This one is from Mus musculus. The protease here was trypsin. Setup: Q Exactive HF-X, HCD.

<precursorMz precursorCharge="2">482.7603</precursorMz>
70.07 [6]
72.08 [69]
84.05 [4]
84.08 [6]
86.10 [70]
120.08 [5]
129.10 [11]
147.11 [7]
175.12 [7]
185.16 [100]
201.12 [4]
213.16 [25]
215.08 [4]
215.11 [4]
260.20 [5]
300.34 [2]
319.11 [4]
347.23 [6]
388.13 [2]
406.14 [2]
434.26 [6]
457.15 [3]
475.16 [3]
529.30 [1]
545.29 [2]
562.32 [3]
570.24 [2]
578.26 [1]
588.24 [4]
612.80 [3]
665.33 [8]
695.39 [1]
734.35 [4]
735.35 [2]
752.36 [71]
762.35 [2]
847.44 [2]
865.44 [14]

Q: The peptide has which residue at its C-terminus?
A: K (lysine).

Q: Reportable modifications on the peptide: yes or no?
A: No.

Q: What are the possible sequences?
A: VLSCQSSLK
Reliability: almost certain, 99%

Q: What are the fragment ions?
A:
185.16 → a2
752.36 → y7
86.10 → immonium L/I
72.08 → immonium V
213.16 → b2
865.44 → y8
129.10 → y1-H2O
665.33 → y6
147.11 → y1
347.23 → y3
434.26 → y4
84.08 → immonium K-NH3
260.20 → y2
319.11 → internal SCQ
84.05 → immonium Q-NH3
734.35 → y7-H2O
201.12 → internal LS
562.32 → y5
545.29 → y5-NH3
406.14 → internal SCQS
847.44 → y8-H2O